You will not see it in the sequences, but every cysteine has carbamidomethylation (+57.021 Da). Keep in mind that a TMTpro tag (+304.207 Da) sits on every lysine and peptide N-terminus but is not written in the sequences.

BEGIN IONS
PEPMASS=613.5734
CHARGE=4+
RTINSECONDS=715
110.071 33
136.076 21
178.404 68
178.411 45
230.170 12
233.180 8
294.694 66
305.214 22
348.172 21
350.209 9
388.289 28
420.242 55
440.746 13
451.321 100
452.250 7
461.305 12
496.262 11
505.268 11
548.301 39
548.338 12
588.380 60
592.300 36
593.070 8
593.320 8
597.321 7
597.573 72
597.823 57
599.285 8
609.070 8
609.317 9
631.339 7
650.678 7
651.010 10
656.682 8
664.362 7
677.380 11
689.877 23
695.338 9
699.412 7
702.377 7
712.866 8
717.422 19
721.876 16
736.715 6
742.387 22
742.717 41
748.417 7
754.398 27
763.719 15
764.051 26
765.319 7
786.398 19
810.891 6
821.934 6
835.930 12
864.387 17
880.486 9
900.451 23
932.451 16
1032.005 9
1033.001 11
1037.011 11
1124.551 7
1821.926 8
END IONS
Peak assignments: 451.32 y1 | 597.57 precursor-CH4SO⁴⁺ | 294.69 y2²⁺ | 588.38 y2 | 597.82 precursor-CH4SO⁴⁺ isotope | 420.24 b1 | 548.30 b2 | 110.07 imm(H) | 305.21 cleaved tag | 136.08 imm(Y) | 717.42 y3 | 786.40 b8²⁺ | 721.88 b7²⁺ | 932.45 b10²⁺ | 440.75 y4²⁺ | 548.34 internal-KD | 505.27 y5²⁺ | 677.38 internal-EKD | 496.26 y5-H2O²⁺ | 350.21 y3-H2O²⁺ | 880.49 y4 | 695.34 b3 | 609.32 precursor-NH3⁴⁺ | 609.07 precursor-H2O⁴⁺ | 712.87 b7-H2O²⁺ | 1124.55 y6 | 699.41 y3-H2O | 748.42 internal-AEKD | 631.34 b3-CH4SO | 664.36 b6²⁺ | 702.38 b4-CH4SO
Peptide matches:
- N[+0.9840]QM[+15.9949]AEKDEYEHK (confidence 0.99)
Modifications: deamidation on N1 and oxidation on M3
Matched intensity: 57%
Bond coverage: 9 of 11
Species: Homo sapiens
Observed mass: 2450.264 Da

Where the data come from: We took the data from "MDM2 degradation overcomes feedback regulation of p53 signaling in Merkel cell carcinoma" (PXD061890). Species of origin: Homo sapiens. Protease for the digest: trypsin. MS/MS on Orbitrap Fusion Lumos, fragmentation by HCD.